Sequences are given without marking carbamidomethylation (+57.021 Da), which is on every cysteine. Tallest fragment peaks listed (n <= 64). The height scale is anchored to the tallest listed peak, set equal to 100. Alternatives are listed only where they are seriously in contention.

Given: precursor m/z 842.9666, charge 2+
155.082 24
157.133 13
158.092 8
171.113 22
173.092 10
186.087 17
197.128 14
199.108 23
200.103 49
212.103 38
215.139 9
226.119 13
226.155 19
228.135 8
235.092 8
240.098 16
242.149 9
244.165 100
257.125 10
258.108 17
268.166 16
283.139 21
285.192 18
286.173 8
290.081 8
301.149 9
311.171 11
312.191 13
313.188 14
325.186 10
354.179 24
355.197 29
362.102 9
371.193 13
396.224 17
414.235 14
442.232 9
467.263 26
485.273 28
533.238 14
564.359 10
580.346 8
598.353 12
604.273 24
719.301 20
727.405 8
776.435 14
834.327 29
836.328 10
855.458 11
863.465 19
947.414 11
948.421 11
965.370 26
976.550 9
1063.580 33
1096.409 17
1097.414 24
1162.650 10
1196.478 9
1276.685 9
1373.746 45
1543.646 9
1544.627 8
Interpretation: TPLPNVSLSPDILYR, very high
Modifications: none
Monoisotopic mass: 1683.9196 Da
Cleavages seen: 9 of 14
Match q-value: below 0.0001
Order not shown by the fragments: T1-P2, P10-D11, I12-R15
Annotation: {"y4": 564.359, "y6 +PD": 776.435, "y7 +S": 863.465, "y8 +L": 976.550, "y9 +S": 1063.580, "y10 +V": 1162.650, "y11 +N": 1276.685, "y12 +P": 1373.746, "b2 +TP": 199.108, "b3 +L": 312.191, "y1-NH3": 158.092, "a2": 171.113}

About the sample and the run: The specimen is from Cupriavidus metallidurans CH34. Cupriavidus metallidurans CH34 and its plasmid-free derivative AE104 were challenged with a toxic metal mix or starved of metals with EDTA and compared with untreated controls. Label-free bottom-up proteomics measured the proteome changes after 3 hours (1.5 cell duplications), in soluble and membrane fractions. Conditions of this sample: medium: Tris-buffered mineral salt medium with sodium gluconate. Digest: trypsin. The mass spectrometer used was Orbitrap Exploris 480, with HCD as the fragmentation method.